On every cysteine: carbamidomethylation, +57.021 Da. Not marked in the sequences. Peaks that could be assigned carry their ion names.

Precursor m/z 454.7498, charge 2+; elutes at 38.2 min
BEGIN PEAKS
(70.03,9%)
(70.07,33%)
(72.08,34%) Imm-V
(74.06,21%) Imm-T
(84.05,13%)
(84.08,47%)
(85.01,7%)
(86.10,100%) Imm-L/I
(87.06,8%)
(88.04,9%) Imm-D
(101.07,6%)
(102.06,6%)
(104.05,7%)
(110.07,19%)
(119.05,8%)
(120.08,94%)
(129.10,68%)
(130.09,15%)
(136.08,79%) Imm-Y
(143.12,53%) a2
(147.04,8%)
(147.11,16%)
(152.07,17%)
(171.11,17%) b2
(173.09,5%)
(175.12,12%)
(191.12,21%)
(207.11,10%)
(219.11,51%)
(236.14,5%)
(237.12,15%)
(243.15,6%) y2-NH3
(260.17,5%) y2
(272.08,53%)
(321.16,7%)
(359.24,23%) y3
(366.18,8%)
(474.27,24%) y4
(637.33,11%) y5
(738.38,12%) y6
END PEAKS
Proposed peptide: GLTYDVAR[Methyl] (prob. 45%)
Measured neutral mass: 907.485 Da

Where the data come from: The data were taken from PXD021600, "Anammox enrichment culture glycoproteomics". Species listed for the study: Candidatus Kuenenia stuttgartensis and Candidatus Brocadia sapporoensis. Recorded for this sample: material: enrichment culture biomass. Proteins were proteolysed with trypsin. Mass spectrometer Q Exactive, fragmentation HCD.